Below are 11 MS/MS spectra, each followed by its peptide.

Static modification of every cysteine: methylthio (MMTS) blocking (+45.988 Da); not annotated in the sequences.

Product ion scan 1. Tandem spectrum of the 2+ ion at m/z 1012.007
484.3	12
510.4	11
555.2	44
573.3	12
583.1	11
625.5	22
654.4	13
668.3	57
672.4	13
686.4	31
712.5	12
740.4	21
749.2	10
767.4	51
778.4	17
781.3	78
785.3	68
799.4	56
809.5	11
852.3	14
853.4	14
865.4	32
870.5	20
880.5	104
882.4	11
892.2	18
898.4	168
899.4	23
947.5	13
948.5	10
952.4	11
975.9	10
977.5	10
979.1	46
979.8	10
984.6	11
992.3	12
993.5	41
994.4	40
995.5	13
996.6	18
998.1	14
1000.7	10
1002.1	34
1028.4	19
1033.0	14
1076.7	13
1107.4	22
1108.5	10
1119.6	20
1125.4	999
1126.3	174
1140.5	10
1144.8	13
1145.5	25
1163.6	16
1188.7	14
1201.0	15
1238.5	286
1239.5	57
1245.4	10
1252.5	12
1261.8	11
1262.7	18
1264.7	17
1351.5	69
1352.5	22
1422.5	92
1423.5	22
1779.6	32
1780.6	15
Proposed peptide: VSADDIALLPYSSGTTGMPK
Match confidence: highly likely
Could also be: nothing close
Ions assigned: 767.4 -> b8-H2O | 785.3 -> b8 | 865.4 -> y9 | 880.5 -> b9-H2O | 898.4 -> b9 | 899.4 -> b9 iso1 | 1107.4 -> y11-H2O | 1108.5 -> y11-H2O iso1 | 1125.4 -> y11 | 1126.3 -> y11 iso1 | 1238.5 -> y12 | 1239.5 -> y12 iso1 | 1351.5 -> y13 | 1352.5 -> y13 iso1 | 1422.5 -> y14 | 1423.5 -> y14 iso1 | 1779.6 -> b18 | 1780.6 -> b18 iso1

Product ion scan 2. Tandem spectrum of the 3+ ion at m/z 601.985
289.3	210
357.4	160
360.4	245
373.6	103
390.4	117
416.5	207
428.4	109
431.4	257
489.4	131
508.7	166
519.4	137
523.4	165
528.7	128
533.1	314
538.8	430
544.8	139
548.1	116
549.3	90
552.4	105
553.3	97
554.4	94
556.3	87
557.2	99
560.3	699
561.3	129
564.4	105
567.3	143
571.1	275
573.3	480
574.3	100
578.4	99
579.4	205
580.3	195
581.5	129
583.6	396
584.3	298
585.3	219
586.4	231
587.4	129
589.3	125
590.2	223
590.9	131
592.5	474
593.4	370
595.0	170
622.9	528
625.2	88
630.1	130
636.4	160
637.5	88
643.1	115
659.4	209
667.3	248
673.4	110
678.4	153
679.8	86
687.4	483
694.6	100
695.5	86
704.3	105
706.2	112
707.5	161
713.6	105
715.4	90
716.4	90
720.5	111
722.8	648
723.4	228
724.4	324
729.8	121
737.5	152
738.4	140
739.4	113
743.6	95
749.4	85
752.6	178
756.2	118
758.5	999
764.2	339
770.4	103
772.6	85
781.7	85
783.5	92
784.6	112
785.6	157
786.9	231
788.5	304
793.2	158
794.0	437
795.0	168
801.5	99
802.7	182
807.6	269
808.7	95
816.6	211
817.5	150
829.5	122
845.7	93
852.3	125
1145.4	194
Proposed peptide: LPGTIYTAAQEVEAAGGR
Match confidence: highly likely
Could also be: nothing close
Ions assigned: 289.3 -> y3 | 360.4 -> y4 | 431.4 -> y5 | 560.3 -> y6 | 561.3 -> y6 iso1 | 573.3 -> b11++ | 622.9 -> b12++ | 659.4 -> y7 | 687.4 -> b13++ | 722.8 -> b14++ | 758.5 -> b15++ | 788.5 -> y8

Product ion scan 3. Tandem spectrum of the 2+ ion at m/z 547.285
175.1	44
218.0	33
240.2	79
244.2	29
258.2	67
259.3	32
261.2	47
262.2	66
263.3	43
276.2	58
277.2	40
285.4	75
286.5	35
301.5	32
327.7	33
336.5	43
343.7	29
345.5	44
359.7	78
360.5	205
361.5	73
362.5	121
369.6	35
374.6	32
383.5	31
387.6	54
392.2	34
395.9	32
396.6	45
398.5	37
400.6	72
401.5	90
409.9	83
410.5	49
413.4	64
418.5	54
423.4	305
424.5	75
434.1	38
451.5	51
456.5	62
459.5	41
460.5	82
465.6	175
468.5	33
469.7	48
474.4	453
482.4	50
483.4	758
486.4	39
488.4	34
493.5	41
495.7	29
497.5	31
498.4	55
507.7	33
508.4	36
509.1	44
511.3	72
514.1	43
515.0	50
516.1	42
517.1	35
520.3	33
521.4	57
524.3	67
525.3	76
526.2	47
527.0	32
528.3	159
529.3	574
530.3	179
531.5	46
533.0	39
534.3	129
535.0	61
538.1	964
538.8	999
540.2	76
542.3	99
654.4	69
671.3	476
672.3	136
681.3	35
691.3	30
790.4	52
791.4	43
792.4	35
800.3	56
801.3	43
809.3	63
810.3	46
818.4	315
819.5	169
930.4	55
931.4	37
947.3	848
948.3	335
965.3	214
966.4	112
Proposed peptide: KRQEEFEK
Match confidence: almost certain
Could also be: nothing close
Ions assigned: 276.2 -> y2 | 409.9 -> b6++ | 423.4 -> y3 | 424.5 -> y3 iso1 | 474.4 -> b7++ or y7-H2O++ | 483.4 -> y7++ | 524.3 -> b4-H2O | 525.3 -> b4-NH3 | 534.3 -> y4-H2O | 538.1 -> prec-H2O++ | 542.3 -> b4 | 654.4 -> b5-NH3 | 671.3 -> b5 | 672.3 -> b5 iso1 | 681.3 -> y5 | 800.3 -> b6-H2O | 809.3 -> y6 | 818.4 -> b6 | 819.5 -> b6 iso1 | 930.4 -> b7-NH3 | 931.4 -> b7-NH3 iso1 | 947.3 -> b7 | 948.3 -> b7 iso1 | 965.3 -> y7 | 966.4 -> y7 iso1

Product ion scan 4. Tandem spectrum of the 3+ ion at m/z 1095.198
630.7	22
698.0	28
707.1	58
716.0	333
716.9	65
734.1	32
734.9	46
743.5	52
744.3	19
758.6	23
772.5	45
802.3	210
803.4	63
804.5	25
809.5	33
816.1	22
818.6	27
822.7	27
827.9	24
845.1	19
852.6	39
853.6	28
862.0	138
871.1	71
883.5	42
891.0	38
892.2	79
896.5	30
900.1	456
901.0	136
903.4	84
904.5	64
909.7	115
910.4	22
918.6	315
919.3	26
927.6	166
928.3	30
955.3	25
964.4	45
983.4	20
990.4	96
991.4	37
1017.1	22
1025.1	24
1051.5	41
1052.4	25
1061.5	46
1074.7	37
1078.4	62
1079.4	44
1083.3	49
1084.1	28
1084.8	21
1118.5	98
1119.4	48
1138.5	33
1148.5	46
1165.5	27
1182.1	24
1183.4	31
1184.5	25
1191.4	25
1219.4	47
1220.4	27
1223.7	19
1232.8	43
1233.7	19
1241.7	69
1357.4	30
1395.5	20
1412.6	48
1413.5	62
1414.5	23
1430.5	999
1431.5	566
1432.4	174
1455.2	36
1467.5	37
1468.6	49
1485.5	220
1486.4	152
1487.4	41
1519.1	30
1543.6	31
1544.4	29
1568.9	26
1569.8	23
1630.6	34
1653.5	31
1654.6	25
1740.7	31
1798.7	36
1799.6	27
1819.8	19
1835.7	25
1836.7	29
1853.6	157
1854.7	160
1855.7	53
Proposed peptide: IAASNHSSNTISSSQPASIPNTGASTPNSGAGATK
Match confidence: highly likely
Could also be: nothing close
Ions assigned: 716.0 -> y16++ | 772.5 -> y17++ | 802.3 -> y9 | 803.4 -> y9 iso1 | 862.0 -> b18-H2O++ | 900.1 -> y20++ | 903.4 -> y10 | 918.6 -> b19-H2O++ | 927.6 -> b19++ | 983.4 -> b10 | 990.4 -> y11 | 991.4 -> y11 iso1 | 1061.5 -> y12 | 1078.4 -> b11-H2O | 1079.4 -> b11-H2O iso1 | 1118.5 -> y13 | 1119.4 -> y13 iso1 | 1165.5 -> b12-H2O | 1219.4 -> y14 | 1220.4 -> y14 iso1 | 1241.7 -> b26++ | 1412.6 -> y16-H2O | 1430.5 -> y16 | 1431.5 -> y16 iso1 | 1468.6 -> b15-NH3 | 1485.5 -> b15 | 1486.4 -> b15 iso1 | 1740.7 -> b18 | 1853.6 -> b19 | 1854.7 -> b19 iso1

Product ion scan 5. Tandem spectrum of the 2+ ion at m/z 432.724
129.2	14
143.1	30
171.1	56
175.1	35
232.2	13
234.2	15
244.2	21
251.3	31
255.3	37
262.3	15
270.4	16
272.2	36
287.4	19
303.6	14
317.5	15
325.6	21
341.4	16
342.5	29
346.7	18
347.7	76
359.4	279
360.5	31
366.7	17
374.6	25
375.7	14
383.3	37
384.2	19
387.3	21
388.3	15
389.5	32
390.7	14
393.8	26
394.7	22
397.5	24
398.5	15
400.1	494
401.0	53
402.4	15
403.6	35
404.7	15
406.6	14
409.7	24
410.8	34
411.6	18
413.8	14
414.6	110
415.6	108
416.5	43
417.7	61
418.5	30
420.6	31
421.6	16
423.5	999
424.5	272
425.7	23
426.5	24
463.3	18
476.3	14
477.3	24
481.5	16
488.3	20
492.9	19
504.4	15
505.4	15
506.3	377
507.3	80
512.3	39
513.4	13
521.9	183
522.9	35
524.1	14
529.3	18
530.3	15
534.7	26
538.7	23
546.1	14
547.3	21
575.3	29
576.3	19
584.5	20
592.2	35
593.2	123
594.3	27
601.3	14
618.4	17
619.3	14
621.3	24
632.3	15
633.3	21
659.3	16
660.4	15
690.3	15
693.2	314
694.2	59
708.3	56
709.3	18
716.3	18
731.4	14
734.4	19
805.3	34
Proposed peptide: RSDFSPR
Match confidence: highly likely
Could also be: nothing close
Ions assigned: 175.1 -> y1 | 244.2 -> b2 | 272.2 -> y2 | 423.5 -> prec-H2O++ | 506.3 -> y4 | 507.3 -> y4 iso1 | 575.3 -> b5-H2O | 593.2 -> b5 | 594.3 -> b5 iso1 | 621.3 -> y5 | 708.3 -> y6 | 709.3 -> y6 iso1

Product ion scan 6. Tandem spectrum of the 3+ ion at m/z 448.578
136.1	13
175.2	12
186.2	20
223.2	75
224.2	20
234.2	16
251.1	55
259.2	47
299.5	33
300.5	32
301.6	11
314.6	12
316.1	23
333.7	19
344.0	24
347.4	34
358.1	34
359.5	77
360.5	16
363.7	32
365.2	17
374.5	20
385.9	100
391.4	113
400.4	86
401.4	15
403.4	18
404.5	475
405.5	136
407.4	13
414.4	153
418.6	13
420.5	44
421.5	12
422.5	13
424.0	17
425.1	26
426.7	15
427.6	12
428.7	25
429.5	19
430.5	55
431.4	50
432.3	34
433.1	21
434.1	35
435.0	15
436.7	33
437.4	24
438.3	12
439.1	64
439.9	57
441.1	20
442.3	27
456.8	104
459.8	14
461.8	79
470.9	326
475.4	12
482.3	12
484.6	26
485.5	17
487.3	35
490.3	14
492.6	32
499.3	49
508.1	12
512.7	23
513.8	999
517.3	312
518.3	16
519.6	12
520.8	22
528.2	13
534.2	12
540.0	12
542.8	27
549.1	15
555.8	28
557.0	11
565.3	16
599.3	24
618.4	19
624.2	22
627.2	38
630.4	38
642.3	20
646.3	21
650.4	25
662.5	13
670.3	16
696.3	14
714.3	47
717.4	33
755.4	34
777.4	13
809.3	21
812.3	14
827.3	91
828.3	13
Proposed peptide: GKDYYSILGISK
Match confidence: almost certain
Could also be: nothing close
Ions assigned: 186.2 -> b2 | 414.4 -> b7++ | 470.9 -> b8++ | 517.3 -> y5 | 518.3 -> y5 iso1 | 555.8 -> b10++ | 627.2 -> b5 | 630.4 -> y6 | 714.3 -> b6 | 717.4 -> y7 | 827.3 -> b7 | 828.3 -> b7 iso1

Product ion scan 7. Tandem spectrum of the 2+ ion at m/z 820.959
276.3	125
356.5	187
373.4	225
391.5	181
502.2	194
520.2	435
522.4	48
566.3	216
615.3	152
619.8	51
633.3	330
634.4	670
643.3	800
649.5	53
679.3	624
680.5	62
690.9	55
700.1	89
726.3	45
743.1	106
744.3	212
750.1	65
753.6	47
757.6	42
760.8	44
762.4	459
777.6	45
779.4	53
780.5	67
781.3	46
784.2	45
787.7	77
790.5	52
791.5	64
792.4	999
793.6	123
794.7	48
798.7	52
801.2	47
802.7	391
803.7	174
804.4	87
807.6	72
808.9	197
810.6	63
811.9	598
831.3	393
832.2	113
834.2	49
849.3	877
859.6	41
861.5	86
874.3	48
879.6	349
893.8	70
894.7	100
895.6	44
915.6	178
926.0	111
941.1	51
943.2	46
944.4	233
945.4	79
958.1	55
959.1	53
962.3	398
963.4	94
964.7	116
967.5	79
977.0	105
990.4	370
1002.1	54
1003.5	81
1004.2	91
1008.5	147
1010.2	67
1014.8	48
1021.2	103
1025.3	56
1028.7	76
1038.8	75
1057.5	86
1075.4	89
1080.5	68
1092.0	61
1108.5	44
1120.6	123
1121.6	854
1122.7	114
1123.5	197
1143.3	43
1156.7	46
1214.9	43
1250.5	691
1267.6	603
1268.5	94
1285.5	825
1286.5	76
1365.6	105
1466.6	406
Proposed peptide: [Acetyl]-SLLPLLLSELEDTR
Match confidence: almost certain
Could also be: nothing close
Ions assigned: 276.3 -> y2 | 502.2 -> y4-H2O | 520.2 -> y4 | 566.3 -> b5 | 615.3 -> y5-H2O | 633.3 -> y5 | 643.3 -> y11++ | 679.3 -> b6 | 680.5 -> b6 iso1 | 700.1 -> y12++ | 744.3 -> y6-H2O | 762.4 -> y6 | 792.4 -> b7 | 793.6 -> b7 iso1 | 811.9 -> prec-H2O++ | 849.3 -> y7 | 861.5 -> b8-H2O | 879.6 -> b8 | 944.4 -> y8-H2O | 962.3 -> y8 | 963.4 -> y8 iso1 | 1008.5 -> b9 | 1057.5 -> y9-H2O | 1075.4 -> y9 | 1121.6 -> b10 | 1122.7 -> b10 iso1 | 1250.5 -> b11 | 1285.5 -> y11 | 1286.5 -> y11 iso1 | 1365.6 -> b12 | 1466.6 -> b13

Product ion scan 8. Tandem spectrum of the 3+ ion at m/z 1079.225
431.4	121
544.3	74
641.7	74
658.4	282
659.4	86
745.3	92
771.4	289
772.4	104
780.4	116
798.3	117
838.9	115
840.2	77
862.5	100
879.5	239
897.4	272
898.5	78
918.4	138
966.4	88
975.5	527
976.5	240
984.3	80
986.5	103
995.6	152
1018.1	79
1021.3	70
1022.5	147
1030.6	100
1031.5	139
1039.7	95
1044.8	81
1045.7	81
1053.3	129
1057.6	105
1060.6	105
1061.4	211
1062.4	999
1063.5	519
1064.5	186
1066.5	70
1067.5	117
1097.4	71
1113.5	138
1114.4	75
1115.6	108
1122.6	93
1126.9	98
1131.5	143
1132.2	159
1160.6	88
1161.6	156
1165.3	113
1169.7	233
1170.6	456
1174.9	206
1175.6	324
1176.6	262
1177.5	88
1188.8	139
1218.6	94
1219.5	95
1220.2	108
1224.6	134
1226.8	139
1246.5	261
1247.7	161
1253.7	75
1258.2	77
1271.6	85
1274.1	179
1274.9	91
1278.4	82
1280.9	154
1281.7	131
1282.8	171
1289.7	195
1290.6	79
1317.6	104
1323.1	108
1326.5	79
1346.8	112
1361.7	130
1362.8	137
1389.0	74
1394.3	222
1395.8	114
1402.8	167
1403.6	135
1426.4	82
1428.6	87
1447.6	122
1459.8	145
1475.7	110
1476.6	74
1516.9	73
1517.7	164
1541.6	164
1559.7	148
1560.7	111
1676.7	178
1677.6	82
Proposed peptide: EKVNVDIVSFGEEISNNDALSGFINILNGK
Match confidence: almost certain
Could also be: nothing close
Ions assigned: 544.3 -> y5 | 658.4 -> y6 | 771.4 -> y7 | 772.4 -> y7 iso1 | 780.4 -> b14++ or b7-H2O | 798.3 -> b7 | 838.9 -> y16++ | 879.5 -> b8-H2O | 897.4 -> b8 | 898.5 -> b8 iso1 | 918.4 -> y8 | 966.4 -> b9-H2O | 975.5 -> y9 | 976.5 -> y9 iso1 | 984.3 -> b9 | 995.6 -> b18++ | 1053.3 -> y20++ | 1062.4 -> y10 | 1063.5 -> y10 iso1 | 1113.5 -> b10-H2O | 1131.5 -> b10 | 1170.6 -> y22++ or b11-H2O | 1175.6 -> y11 | 1176.6 -> y11 iso1 | 1219.5 -> y23++ | 1246.5 -> y12 | 1247.7 -> y12 iso1 | 1289.7 -> b24++ or a12 | 1317.6 -> b12 | 1346.8 -> b25++ | 1361.7 -> y13 | 1362.8 -> y13 iso1 | 1428.6 -> b13-H2O | 1459.8 -> b27++ | 1475.7 -> y14 | 1476.6 -> y14 iso1 | 1516.9 -> b28++ | 1559.7 -> b14 | 1560.7 -> b14 iso1 | 1676.7 -> y16 | 1677.6 -> y16 iso1

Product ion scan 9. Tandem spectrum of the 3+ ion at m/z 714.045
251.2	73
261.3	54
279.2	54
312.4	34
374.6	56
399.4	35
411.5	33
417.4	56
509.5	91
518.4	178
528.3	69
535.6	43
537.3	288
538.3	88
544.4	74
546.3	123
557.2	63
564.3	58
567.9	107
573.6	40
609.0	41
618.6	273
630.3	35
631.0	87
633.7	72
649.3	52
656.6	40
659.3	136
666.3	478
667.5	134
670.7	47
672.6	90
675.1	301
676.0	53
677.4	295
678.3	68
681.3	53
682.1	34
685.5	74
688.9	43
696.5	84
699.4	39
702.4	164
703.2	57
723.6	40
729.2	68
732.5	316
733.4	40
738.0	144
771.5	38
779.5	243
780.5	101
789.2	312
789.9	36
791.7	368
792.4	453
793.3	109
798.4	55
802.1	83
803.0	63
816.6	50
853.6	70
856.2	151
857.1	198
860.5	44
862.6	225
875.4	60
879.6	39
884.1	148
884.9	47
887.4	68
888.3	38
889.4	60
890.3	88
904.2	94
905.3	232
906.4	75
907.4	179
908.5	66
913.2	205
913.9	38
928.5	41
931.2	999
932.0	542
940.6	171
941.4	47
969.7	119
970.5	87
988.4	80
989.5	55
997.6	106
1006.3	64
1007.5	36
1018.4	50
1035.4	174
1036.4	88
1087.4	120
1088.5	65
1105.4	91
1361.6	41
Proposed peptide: SDLTFLDLTVQQIEYLNK
Match confidence: almost certain
Could also be: nothing close
Ions assigned: 518.4 -> y8++ | 537.3 -> y4 | 538.3 -> y4 iso1 | 546.3 -> b5-H2O | 564.3 -> b5 | 567.9 -> y9++ | 618.6 -> y10++ | 659.3 -> b6-H2O | 666.3 -> y5 | 667.5 -> y5 iso1 | 672.6 -> b12-H2O++ | 675.1 -> y11++ | 677.4 -> b6 | 678.3 -> b6 iso1 | 681.3 -> b12++ | 732.5 -> y12++ | 738.0 -> b13++ | 779.5 -> y6 | 780.5 -> y6 iso1 | 789.2 -> y13++ | 792.4 -> b7 | 793.3 -> b7 iso1 | 862.6 -> y14++ | 884.1 -> b15++ | 887.4 -> b8-H2O | 888.3 -> b8-H2O iso1 | 890.3 -> y7-NH3 | 904.2 -> y15-H2O++ | 905.3 -> b8 | 906.4 -> b8 iso1 | 907.4 -> y7 | 908.5 -> y7 iso1 | 913.2 -> y15++ | 940.6 -> b16++ | 969.7 -> y16++ | 988.4 -> b9-H2O or b17-H2O++ | 997.6 -> b17++ | 1035.4 -> y8 | 1036.4 -> y8 iso1 | 1105.4 -> b10

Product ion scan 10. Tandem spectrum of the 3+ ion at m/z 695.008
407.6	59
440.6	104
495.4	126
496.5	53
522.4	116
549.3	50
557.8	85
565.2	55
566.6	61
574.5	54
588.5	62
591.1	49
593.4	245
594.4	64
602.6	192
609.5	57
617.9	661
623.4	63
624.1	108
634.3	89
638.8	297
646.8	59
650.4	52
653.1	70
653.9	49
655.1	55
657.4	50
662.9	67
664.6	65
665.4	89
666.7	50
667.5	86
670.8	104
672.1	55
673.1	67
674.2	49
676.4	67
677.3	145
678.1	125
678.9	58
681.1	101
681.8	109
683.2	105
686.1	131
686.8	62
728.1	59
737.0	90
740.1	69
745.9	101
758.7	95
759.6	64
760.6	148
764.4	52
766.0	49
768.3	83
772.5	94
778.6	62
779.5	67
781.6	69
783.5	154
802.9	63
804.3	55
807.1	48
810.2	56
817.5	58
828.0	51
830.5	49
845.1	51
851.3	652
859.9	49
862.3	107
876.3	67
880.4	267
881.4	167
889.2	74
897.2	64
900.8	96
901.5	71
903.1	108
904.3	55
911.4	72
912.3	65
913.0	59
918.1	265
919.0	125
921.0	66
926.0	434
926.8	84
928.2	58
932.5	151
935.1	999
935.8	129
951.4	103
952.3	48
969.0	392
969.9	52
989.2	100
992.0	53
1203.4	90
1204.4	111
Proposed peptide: TIPNSDQFTQAWTADFIK
Match confidence: almost certain
Could also be: nothing close
Ions assigned: 522.4 -> y4 | 557.8 -> b10-H2O++ | 593.4 -> y5 | 594.4 -> y5 iso1 | 602.6 -> b11++ | 677.3 -> y6-NH3 | 737.0 -> b13-H2O++ | 745.9 -> b13++ | 772.5 -> b14-H2O++ | 880.4 -> y7 | 881.4 -> y7 iso1 | 926.0 -> y16-H2O++ | 935.1 -> y16++ | 951.4 -> y8 | 952.3 -> y8 iso1 | 969.0 -> b17++ | 1203.4 -> b11

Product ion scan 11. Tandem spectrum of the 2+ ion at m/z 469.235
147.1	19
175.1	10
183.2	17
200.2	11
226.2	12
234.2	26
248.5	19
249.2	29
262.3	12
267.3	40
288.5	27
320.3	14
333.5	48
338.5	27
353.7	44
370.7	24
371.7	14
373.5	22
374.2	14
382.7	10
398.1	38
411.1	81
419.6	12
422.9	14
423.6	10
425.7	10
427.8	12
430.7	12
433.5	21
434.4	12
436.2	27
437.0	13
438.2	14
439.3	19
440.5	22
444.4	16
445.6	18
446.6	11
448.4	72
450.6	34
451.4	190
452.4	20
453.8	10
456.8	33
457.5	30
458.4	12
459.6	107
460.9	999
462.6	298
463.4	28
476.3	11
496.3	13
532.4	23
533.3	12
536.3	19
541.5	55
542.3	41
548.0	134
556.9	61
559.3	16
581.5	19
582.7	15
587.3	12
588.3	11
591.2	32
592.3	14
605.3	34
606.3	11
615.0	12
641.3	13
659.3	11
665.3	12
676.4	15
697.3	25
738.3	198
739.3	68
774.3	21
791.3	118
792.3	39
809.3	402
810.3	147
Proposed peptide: KAFEEADK
Match confidence: almost certain
Could also be: nothing close
Ions assigned: 591.2 -> y5 | 592.3 -> y5 iso1 | 605.3 -> b5 | 606.3 -> b5 iso1 | 738.3 -> y6 | 739.3 -> y6 iso1 | 774.3 -> b7-NH3 | 791.3 -> b7 | 809.3 -> y7 | 810.3 -> y7 iso1

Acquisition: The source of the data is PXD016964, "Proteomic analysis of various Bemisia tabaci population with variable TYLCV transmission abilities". Sample species: Bemisia tabaci. Adults ground in liquid nitrogen, TCA-acetone precipitation, urea solubilisation, DTT reduction, MMTS blocking, trypsin digestion, SPE desalting; nanoLC C18 on LTQ Orbitrap Velos, top-10 DDA, triplicate injections with blanks. The sample: material: whole adult insects; medium: cotton seedlings. The proteins underwent trypsin digestion. MS instrument: LTQ Orbitrap Velos. Fragment masses are of low resolution, good to about 0.5 m/z.